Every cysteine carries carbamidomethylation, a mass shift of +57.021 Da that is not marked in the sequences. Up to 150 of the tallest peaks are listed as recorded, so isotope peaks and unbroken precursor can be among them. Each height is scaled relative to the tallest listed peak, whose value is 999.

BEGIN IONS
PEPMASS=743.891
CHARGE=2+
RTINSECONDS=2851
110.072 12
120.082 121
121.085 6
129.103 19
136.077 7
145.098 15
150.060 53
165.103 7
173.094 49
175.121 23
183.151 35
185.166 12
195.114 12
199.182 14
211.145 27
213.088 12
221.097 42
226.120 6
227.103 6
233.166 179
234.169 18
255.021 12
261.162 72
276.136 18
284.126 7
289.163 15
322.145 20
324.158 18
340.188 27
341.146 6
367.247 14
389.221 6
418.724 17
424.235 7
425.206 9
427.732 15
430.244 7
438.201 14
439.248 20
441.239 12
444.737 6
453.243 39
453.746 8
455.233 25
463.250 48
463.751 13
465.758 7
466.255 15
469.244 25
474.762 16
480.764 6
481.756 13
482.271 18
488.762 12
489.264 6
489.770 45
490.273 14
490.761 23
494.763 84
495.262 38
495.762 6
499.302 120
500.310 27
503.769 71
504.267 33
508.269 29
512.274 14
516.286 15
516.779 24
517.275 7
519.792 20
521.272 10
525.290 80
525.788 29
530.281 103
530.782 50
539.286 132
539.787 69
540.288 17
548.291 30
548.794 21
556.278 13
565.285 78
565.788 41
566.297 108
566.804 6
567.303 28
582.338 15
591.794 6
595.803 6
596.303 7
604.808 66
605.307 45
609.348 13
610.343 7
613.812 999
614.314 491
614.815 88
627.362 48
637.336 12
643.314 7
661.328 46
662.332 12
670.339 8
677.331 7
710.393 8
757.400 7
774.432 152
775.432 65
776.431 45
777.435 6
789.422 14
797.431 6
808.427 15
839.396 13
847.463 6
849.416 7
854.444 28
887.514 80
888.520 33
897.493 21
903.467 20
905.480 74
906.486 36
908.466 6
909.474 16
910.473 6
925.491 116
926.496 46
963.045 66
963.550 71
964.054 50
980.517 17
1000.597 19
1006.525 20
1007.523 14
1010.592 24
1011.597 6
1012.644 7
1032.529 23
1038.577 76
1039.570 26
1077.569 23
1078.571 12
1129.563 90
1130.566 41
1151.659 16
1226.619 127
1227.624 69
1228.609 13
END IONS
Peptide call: FLPPENKPLETAM
Posterior probability: 99%
Molecular formula: C68H107N15O20S | Protein match: Breast cancer anti-estrogen resistance protein 3 (BCAR3, O75815)
What each peak is:
150.060,y1
221.097,y2
322.145,y3
661.328,y6
789.422,y7
903.467,y8
1129.563,y10
565.285,y10^2
1226.619,y11
613.812,y11^2
261.162,b2
643.314,y6-18
556.278,y10-18^2
604.808,y11-18^2
566.297,b5-18
233.166,a2
145.098,int. TA-28
173.094,int. TA
183.151,int. LP-28
195.114,int. PP
211.145,int. LP
227.103,int. PE
324.158,int. PPE
340.188,int. PLE
341.146,int. PEN
438.201,int. PPEN
441.239,int. PLET
469.244,int. PENK
512.274,int. PLETA
120.082,immonium F
121.085,immonium F 13C
234.169,a2 13C
565.788,y10^2 13C
567.303,b5-18 13C
605.307,y11-18^2 13C
614.314,y11^2 13C
614.815,y11^2 13C2
662.332,y6 13C
1130.566,y10 13C
1227.624,y11 13C

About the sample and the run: Organism(s): Homo sapiens. Fragmentation mode: HCD.